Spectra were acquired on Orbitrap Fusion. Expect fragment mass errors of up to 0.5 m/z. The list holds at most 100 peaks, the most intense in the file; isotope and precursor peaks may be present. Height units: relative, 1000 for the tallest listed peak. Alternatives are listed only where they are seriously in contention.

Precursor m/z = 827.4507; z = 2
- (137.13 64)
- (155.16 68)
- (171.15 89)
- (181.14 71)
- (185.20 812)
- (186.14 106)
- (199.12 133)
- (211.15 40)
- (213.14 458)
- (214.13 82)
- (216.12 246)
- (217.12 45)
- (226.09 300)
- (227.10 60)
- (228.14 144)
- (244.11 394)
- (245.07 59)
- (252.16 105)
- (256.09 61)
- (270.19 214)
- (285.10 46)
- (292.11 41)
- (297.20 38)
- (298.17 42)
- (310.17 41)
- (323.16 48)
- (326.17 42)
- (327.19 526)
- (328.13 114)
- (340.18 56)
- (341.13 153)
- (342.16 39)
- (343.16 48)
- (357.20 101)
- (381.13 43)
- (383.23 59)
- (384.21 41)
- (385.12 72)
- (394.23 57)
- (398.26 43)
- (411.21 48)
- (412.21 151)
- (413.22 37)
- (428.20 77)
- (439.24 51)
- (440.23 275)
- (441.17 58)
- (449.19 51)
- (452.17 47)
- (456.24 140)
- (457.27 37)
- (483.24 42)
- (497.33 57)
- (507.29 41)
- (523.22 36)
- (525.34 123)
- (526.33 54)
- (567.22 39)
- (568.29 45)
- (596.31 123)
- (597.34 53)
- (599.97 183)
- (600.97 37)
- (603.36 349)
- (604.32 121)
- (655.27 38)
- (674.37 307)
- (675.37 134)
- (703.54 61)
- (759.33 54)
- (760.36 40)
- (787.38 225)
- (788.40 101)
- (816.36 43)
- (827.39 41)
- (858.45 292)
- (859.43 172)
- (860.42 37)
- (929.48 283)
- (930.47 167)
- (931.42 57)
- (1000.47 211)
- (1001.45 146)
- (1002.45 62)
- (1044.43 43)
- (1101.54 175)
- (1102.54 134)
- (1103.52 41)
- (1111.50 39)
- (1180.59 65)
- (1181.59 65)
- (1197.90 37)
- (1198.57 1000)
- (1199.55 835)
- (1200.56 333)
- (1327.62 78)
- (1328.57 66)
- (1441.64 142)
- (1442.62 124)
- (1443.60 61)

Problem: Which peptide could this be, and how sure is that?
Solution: VINEPTAAALAYGLDK(+8.01), 99%

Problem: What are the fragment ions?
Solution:
137.13 y1-18
155.16 y1
185.20 a2
213.14 b2
252.16 y2-18
270.19 y2
310.17 b3-17
327.19 b3
383.23 y3
428.20 a4
439.24 b4-17
440.23 y4
441.17 y4+i
456.24 b4
457.27 b4+i
525.34 a5
599.97 y12^2
603.36 y5
604.32 y5+i
674.37 y6
675.37 y6+i
787.38 y7
788.40 y7+i
858.45 y8
859.43 y8+i
929.48 y9
930.47 y9+i
1000.47 y10
1001.45 y10+i
1101.54 y11
1102.54 y11+i
1180.59 y12-18
1181.59 y12-17
1198.57 y12
1199.55 y12+i
1327.62 y13
1328.57 y13+i
1441.64 y14
1442.62 y14+i

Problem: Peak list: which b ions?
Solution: b2, b3 and b4.